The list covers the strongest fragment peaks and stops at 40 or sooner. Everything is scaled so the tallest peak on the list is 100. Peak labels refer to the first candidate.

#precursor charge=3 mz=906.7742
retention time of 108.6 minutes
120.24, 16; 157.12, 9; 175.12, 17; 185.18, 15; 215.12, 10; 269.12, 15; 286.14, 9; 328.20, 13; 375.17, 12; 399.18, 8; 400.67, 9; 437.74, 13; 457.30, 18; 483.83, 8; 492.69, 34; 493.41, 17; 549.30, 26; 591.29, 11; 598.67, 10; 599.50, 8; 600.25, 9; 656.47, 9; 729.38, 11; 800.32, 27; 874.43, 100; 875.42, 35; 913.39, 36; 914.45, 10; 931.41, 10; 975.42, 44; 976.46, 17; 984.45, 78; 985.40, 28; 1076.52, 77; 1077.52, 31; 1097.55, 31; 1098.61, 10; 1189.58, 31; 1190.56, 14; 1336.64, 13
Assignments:
- 175.12: y1
- 375.17: y3
- 591.29: y5
- 874.43: y7
- 437.74: y7++
- 975.42: y8
- 1076.52: y9
- 1189.58: y10
- 1336.64: y11
- 269.12: b2
- 600.25: b5
- 729.38: b6
- 800.32: b7
- 400.67: b7++
- 913.39: b8
- 457.30: b8++
- 984.45: b9
- 492.69: b9++
- 1097.55: b10
- 549.30: b10++
- 598.67: b11++
- 656.47: b12++
- 157.12: y1-H2O
- 286.14: y2-H2O
- 875.42: y7 iso1
- 914.45: b8 iso1
- 976.46: y8 iso1
- 985.40: b9 iso1
- 1077.52: y9 iso1
- 1098.61: b10 iso1
- 1190.56: y10 iso1
ID: MHTTEEALAIVDAFLTTPWSEAER
Confidence: 99%
Elemental formula: C120H184N30O40S | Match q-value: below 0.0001 | Protein's organism: Mycolicibacterium smegmatis | Measured neutral mass: 2717.301 Da

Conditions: Taxon: Mycolicibacterium smegmatis. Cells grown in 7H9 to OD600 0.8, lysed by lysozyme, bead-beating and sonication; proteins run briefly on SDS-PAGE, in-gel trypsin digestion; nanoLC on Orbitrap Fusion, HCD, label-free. enzyme=trypsin. Acquisition was done on Orbitrap Fusion. Fragment m/z values are accurate only to about 0.5.